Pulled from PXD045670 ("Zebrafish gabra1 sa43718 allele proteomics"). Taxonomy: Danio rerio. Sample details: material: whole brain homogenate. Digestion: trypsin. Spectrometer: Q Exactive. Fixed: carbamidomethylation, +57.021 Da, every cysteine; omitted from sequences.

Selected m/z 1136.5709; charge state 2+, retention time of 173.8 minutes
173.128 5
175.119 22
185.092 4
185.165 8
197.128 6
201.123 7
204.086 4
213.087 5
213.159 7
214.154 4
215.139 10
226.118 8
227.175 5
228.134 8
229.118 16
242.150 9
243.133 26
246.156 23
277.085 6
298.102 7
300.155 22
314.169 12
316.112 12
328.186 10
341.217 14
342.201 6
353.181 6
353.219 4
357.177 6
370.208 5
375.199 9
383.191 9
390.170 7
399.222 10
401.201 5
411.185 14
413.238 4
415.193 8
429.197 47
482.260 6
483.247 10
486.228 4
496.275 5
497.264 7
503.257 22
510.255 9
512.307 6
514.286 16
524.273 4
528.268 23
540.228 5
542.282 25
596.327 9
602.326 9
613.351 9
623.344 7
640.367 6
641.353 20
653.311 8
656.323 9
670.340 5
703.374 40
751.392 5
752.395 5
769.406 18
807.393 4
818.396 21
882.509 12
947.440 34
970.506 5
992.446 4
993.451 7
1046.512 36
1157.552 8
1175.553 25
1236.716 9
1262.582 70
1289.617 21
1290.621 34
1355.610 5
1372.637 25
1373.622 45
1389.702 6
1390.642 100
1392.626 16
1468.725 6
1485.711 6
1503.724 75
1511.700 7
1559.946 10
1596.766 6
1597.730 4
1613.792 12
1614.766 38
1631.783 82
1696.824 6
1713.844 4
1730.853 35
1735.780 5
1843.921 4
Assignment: LEADLVQIQSEVEDTVQEAR (prob. 99%)
Mods: none
Elemental formula: C95H158N26O38
Monoisotopic mass: 2271.1230 Da
Error: +1.9 ppm
Explained intensity: 75%
Bond coverage: 18 of 19
Measured neutral mass: 2271.127 Da
Order taken from the database: L1-E2
Interpreted peaks: 175.119 is y1 +R; 246.156 is y2 +A; 375.199 is y3 +E; 503.257 is y4 +Q; 602.326 is y5 +V; 703.374 is y6 +T; 818.396 is y7 +D; 947.440 is y8 +E; 1046.512 is y9 +V; 1175.553 is y10 +E; 1262.582 is y11 +S; 1390.642 is y12 +Q; 1503.724 is y13 +I; 1631.783 is y14 +Q; 1730.853 is y15 +V; 1843.921 is y16 +L; 243.133 is b2 +LE; 314.169 is b3 +A; 429.197 is b4 +D; 542.282 is b5 +L; 641.353 is b6 +V; 769.406 is b7 +Q; 486.228 is y4-NH3; 1157.552 is y10-H2O; 1372.637 is y12-H2O; 1373.622 is y12-NH3; 1485.711 is y13-H2O; 1614.766 is y14-NH3; 807.393 is y14-H2O 2+; 411.185 is b4-H2O; 524.273 is b5-H2O; 623.344 is b6-H2O; 751.392 is b7-H2O; 215.139 is a2; 401.201 is a4; 514.286 is a5; 613.351 is a6; 173.128 is int. TV-CO; 185.165 is int. LV-CO; 201.123 is int. TV; 213.159 is int. LV; 214.154 is int. QI-CO; 228.134 is int. VQ; 229.118 is int. DL; 242.150 is int. QI; 298.102 is int. EAD-H2O; 300.155 is int. ADL; 316.112 is int. EAD; 328.186 is int. DLV; 341.217 is int. LVQ; 357.177 is int. VQE; 370.208 is int. QIQ; 399.222 is int. ADLV